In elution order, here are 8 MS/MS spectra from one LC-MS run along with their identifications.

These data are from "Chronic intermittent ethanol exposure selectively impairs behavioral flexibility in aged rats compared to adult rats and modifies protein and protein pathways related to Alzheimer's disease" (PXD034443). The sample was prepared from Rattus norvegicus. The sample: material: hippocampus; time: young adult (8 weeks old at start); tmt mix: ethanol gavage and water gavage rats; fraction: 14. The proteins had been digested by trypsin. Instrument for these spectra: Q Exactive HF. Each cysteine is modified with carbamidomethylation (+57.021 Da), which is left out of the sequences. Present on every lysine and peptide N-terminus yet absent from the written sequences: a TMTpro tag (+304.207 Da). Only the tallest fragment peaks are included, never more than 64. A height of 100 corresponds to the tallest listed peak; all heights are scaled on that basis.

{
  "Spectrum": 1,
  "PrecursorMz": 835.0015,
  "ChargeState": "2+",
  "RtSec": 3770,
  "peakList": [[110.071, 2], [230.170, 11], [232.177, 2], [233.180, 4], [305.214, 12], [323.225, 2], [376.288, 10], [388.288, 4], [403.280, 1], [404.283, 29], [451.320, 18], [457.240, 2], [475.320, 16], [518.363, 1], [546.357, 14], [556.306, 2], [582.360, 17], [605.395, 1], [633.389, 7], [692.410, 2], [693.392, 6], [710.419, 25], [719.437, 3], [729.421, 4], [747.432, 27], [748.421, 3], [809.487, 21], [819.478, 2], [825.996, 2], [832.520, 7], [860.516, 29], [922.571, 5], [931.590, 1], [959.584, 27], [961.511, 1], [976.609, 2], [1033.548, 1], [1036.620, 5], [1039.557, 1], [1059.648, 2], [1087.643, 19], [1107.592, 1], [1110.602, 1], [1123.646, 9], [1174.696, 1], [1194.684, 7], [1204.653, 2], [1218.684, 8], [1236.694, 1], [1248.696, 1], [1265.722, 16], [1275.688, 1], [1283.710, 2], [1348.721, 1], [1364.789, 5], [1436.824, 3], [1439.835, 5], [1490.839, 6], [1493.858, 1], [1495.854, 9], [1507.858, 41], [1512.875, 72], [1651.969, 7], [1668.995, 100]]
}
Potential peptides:
1) VAASNIVQMK (confidence 0.99)
Modifications: only the fixed ones
Chemical formula: C61[13C]14H131N15[15N]4O20S
Error: -0.3 ppm
Bonds covered: 9 of 9
Neutral mass: 1667.988 Da
Order taken from the database: none
Peaks accounted for: 1668.995 parent, 404.283 b1, 860.516 b6, 959.584 b7, 747.432 b5, 710.419 y3, 809.487 y4, 1087.643 b8, 451.320 y1, 582.360 y2, 1265.722 y9, 475.320 b2, 546.357 b3, 305.214 whole tag, 376.288 a1, 1123.646 y7, 1218.684 b9, 633.389 b4, 1194.684 y8, 832.520 a6, 693.392 y3-NH3, 922.571 y5, 1036.620 y6, 729.421 b5-H2O, 719.437 a5, 692.410 y3-H2O, 825.996 parent-H2O++, 1059.648 a8, 931.590 a7, 605.395 a4, 1248.696 y9-NH3, 518.363 a3

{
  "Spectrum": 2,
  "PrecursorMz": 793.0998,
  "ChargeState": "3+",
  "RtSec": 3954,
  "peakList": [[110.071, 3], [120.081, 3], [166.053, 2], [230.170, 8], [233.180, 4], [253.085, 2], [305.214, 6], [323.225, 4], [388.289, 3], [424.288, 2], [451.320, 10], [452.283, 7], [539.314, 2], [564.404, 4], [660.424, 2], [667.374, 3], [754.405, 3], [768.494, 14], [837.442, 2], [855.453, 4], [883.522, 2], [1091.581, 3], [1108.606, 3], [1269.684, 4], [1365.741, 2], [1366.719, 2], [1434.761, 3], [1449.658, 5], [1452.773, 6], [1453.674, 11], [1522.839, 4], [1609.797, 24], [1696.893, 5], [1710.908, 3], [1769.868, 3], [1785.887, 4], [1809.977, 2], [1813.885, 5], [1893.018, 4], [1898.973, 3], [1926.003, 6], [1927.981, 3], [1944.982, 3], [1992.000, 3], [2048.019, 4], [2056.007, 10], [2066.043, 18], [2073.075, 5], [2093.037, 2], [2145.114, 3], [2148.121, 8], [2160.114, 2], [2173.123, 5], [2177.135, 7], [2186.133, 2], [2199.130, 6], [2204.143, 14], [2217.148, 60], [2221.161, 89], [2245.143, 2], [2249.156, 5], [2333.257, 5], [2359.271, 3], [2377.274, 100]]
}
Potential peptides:
1) FSQSTPRPTGMDGFLK (confidence 0.99)
Modifications: only the fixed ones
Chemical formula: C94[13C]14H171N23[15N]4O30S
Error: +0.8 ppm
Bonds covered: 10 of 15
Neutral mass: 2376.278 Da
Order taken from the database: P6-R7, P8-M11, G13-F14
Peaks accounted for: 2377.274 parent, 1609.797 b12, 768.494 y4, 451.320 y1, 452.283 b1, 1926.003 y15, 305.214 whole tag, 1813.885 b14, 1785.887 a14, 1269.684 y9, 564.404 y2, 855.453 b5, 1522.839 y11, 1108.606 b7, 754.405 b4, 1091.581 b7-NH3, 667.374 b3, 1710.908 y13, 120.081 Imm-F, 424.288 a1, 883.522 y5, 837.442 b5-H2O, 539.314 b2

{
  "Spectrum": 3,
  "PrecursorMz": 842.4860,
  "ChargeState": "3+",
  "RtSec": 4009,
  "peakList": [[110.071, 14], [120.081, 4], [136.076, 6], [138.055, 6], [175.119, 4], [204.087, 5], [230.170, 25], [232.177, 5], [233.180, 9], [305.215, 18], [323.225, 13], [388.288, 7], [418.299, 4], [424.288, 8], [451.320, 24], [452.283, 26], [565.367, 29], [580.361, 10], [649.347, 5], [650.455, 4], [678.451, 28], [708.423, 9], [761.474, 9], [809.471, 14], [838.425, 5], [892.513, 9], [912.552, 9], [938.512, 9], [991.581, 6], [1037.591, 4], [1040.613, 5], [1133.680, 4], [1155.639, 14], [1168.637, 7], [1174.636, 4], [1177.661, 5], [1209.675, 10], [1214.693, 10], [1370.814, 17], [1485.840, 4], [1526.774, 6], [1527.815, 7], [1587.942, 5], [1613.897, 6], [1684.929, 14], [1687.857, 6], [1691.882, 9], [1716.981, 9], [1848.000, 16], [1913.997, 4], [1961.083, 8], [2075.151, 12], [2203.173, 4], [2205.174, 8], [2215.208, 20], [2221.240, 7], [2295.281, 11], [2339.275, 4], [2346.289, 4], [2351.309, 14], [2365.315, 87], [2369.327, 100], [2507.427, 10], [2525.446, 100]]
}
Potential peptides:
1) FLIYAQDKETQEK (confidence 0.99)
Modifications: only the fixed ones
Chemical formula: C97[13C]21H188N20[15N]6O33
Error: +0.1 ppm
Bonds covered: 12 of 12
Neutral mass: 2524.436 Da
Order taken from the database: none
Peaks accounted for: 2525.446 parent, 565.367 b2, 678.451 b3, 452.283 b1, 451.320 y1, 305.215 whole tag, 1370.814 y6, 1848.000 y10, 1684.929 y9, 809.471 y4, 1155.639 b7, 580.361 y2, 938.512 y5, 912.552 b5, 1716.981 b9, 708.423 y3, 1961.083 y11, 424.288 a1, 136.076 Imm-Y, 1613.897 y8, 1587.942 b8, 1040.613 b6, 1485.840 y7, 120.081 Imm-F, 650.455 a3, 1037.591 y12++

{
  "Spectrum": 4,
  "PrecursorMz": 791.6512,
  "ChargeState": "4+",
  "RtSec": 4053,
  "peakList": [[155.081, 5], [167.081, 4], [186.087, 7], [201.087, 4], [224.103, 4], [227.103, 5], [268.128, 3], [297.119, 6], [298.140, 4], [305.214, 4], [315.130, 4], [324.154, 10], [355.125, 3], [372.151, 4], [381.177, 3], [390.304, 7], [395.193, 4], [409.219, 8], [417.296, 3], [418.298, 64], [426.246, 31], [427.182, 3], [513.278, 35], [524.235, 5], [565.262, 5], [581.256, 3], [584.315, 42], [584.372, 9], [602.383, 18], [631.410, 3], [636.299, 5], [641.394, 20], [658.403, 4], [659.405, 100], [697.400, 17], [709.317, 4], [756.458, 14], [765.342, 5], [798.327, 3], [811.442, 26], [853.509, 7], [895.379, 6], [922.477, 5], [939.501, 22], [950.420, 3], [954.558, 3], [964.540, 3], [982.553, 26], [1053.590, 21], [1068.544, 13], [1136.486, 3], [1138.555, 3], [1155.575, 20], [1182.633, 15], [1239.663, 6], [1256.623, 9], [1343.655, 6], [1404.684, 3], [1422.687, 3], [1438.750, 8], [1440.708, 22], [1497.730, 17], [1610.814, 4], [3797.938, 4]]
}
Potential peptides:
1) LPSGPPEAEGQADLGPSTSEQNLASPGPR (confidence 0.99)
Modifications: only the fixed ones
Chemical formula: C128[13C]7H216N36[15N]2O49
Error: +0.1 ppm
Bonds covered: 23 of 28
Neutral mass: 3162.576 Da
Order taken from the database: P2-S3, Q11-A12, P26-R29
Peaks accounted for: 659.405 b4, 418.298 b1, 584.315 y6, 513.278 y5, 426.246 y4, 982.553 b7, 811.442 y8, 939.501 y9, 1440.708 y14, 1053.590 b8, 1155.575 y11, 641.394 b4-H2O, 602.383 b3, 697.400 y7, 1497.730 y15, 1182.633 b9, 756.458 b5, 1068.544 y10, 324.154 internal PPE, 1256.623 y12, 584.372 b3-H2O, 1438.750 b12, 409.219 y4-NH3, 853.509 b6, 186.087 internal GQ, 390.304 a1, 1343.655 y13, 1239.663 b10, 297.119 internal EGQ-H2O, 524.235 internal PPEAE, 227.103 internal PE, 155.081 internal GP, 922.477 y9-NH3, 565.262 internal PSGPPE, 315.130 internal EGQ, 395.193 internal PPEA, 298.140 internal PEA, 305.214 whole tag, 201.087 internal EA, 372.151 internal EQN, 1610.814 y16, 381.177 internal GPPE, 427.182 internal PEAE, 581.256 internal PPEAEG, 1138.555 y11-NH3, 1422.687 y14-H2O, 964.540 b7-H2O, 954.558 a7, 631.410 a4

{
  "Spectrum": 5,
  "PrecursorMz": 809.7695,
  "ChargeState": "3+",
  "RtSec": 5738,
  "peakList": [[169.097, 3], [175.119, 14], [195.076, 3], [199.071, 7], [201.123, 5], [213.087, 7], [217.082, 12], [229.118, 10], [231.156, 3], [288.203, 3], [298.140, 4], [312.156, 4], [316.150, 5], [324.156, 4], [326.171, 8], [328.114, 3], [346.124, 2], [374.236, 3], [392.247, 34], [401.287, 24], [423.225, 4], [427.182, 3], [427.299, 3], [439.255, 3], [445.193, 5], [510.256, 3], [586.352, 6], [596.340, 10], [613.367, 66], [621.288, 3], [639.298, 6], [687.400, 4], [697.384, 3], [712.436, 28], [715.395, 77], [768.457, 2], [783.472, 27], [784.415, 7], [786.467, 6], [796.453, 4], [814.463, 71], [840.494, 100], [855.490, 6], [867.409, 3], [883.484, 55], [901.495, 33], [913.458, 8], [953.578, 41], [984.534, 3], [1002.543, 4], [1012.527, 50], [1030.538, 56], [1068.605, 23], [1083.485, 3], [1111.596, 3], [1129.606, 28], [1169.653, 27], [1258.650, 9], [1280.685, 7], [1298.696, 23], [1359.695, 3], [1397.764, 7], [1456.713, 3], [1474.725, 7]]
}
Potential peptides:
1) SPPEVSEVETDLGAVPDLLR (confidence 0.99)
Modifications: only the fixed ones
Chemical formula: C100[13C]7H176N24[15N]2O37
Error: +0.1 ppm
Bonds covered: 17 of 19
Neutral mass: 2426.287 Da
Order taken from the database: P16-D17
Peaks accounted for: 840.494 y8, 715.395 b4, 814.463 b5, 613.367 y5, 1030.538 b7, 883.484 b6-H2O, 1012.527 b7-H2O, 953.578 y9, 392.247 b1, 901.495 b6, 1129.606 b8, 712.436 y6, 783.472 y7, 1169.653 y11, 401.287 y3, 1068.605 y10, 1298.696 y12, 175.119 y1, 217.082 internal SE, 229.118 internal EV, 596.340 y5-NH3, 1258.650 b9, 326.171 internal PEV, 1280.685 y12-H2O, 1474.725 b11, 213.087 internal PD, 199.071 internal SE-H2O, 1397.764 y13, 786.467 a5, 586.352 b3, 639.298 internal PPEVSE, 445.193 internal EVSE, 201.123 internal EV-CO, 316.150 internal EVS, 796.453 b5-H2O, 1002.543 a7, 423.225 internal PPEV, 324.156 internal PPE, 312.156 internal VPD, 298.140 internal EVS-H2O, 687.400 a4, 328.114 internal ETD-H2O, 1456.713 b11-H2O, 510.256 internal PPEVS, 1111.596 b8-H2O, 697.384 b4-H2O, 1359.695 b10, 288.203 y2, 439.255 internal PDLL, 346.124 internal ETD

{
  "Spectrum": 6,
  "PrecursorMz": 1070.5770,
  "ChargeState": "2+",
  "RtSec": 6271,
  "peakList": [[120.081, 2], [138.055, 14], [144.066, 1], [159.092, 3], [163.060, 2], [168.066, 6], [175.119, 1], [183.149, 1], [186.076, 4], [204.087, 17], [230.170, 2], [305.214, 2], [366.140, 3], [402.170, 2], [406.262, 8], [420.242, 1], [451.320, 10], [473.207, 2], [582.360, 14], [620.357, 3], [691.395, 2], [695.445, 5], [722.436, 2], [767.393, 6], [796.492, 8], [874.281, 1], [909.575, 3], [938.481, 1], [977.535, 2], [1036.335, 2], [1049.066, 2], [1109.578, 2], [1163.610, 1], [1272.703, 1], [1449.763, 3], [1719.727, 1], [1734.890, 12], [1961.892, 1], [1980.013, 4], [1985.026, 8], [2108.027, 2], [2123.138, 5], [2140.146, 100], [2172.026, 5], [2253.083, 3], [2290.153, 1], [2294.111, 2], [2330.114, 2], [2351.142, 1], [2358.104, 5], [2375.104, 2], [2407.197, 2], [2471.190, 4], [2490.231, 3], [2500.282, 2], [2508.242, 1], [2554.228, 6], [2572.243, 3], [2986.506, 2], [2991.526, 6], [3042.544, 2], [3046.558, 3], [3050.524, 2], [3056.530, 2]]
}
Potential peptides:
1) TPTSPLEELTSLFTSGR (confidence 0.90)
Modifications: only the fixed ones
Chemical formula: C88[13C]7H155N21[15N]2O32
Error: +0.5 ppm
Bonds covered: 4 of 16
Neutral mass: 2139.139 Da
Order taken from the database: P2-S4, P5-L9, T10-G16
Peaks accounted for: 2140.146 parent, 1734.890 y16, 406.262 b1, 1449.763 y13, 120.081 Imm-F, 305.214 whole tag, 691.395 b4, 175.119 y1, 1272.703 b9

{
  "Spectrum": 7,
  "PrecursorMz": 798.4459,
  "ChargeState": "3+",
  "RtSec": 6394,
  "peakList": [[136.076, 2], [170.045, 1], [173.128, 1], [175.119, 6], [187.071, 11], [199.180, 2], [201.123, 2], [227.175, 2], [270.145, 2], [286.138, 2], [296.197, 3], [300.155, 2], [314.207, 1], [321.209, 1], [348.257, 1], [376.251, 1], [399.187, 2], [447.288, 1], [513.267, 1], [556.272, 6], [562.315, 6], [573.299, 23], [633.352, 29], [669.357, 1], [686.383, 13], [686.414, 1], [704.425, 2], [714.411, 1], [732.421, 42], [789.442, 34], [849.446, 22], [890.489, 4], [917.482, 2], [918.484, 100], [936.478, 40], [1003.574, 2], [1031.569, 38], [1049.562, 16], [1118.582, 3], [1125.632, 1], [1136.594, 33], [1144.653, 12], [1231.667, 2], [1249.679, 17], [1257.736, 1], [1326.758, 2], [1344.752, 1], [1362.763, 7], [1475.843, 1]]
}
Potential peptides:
1) AADAVGEILLSLSYLPTAER (confidence 0.99)
Modifications: only the fixed ones
Chemical formula: C101[13C]7H178N24[15N]2O34
Error: -0.7 ppm
Bonds covered: 16 of 19
Neutral mass: 2392.316 Da
Order taken from the database: P16-E19
Peaks accounted for: 918.484 b7, 732.421 b5, 936.478 y8, 1031.569 b8, 789.442 b6, 1136.594 y10, 633.352 b4, 573.299 y5, 849.446 y7, 1249.679 y11, 1049.562 y9, 686.383 y6, 1144.653 b9, 187.071 internal AD, 1362.763 y12, 556.272 y5-NH3, 175.119 y1, 562.315 b3, 890.489 a7, 296.197 internal LLS-H2O, 1118.582 y10-H2O, 1003.574 a8, 199.180 internal IL-CO, 286.138 internal DAV, 227.175 internal IL, 1231.667 y11-H2O, 201.123 internal LS, 300.155 internal GEI, 1326.758 b11-H2O, 704.425 a5, 270.145 internal PTA, 399.187 internal PTAE, 136.076 Imm-Y, 376.251 b1, 1257.736 b10, 714.411 b5-H2O, 669.357 y6-NH3, 348.257 a1, 173.128 internal LS-CO, 447.288 b2, 314.207 internal LLS, 1475.843 y13

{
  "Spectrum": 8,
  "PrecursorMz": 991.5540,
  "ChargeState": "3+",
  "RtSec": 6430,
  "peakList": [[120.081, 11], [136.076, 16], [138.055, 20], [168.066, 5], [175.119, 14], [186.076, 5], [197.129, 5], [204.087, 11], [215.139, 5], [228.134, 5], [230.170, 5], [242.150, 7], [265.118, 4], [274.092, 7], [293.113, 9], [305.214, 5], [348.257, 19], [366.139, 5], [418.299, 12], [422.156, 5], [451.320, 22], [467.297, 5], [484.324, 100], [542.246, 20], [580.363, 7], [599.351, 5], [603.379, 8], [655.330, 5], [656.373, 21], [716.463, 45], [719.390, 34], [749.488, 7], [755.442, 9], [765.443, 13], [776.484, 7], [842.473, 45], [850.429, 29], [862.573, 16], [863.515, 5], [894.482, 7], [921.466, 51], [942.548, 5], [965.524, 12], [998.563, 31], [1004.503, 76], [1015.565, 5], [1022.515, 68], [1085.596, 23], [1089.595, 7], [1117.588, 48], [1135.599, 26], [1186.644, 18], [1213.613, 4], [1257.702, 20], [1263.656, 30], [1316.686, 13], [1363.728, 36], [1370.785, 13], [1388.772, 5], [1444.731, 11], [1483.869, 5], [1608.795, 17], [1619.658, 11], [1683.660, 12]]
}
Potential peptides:
1) QGLLPSLEDLLFYTIAEGQEK (confidence 0.99)
Modifications: only the fixed ones
Chemical formula: C124[13C]14H220N26[15N]4O41
Error: -0.1 ppm
Bonds covered: 10 of 20
Neutral mass: 2971.640 Da
Order taken from the database: Q1-L3, P5-D9, F12-I15, G18-Q19
Peaks accounted for: 716.463 b4, 451.320 y1, 1257.702 b9, 136.076 Imm-Y, 765.443 y4, 1370.785 b10, 965.524 y6, 120.081 Imm-F, 603.379 b3, 580.363 y2, 894.482 y5, 305.214 whole tag, 1483.869 b11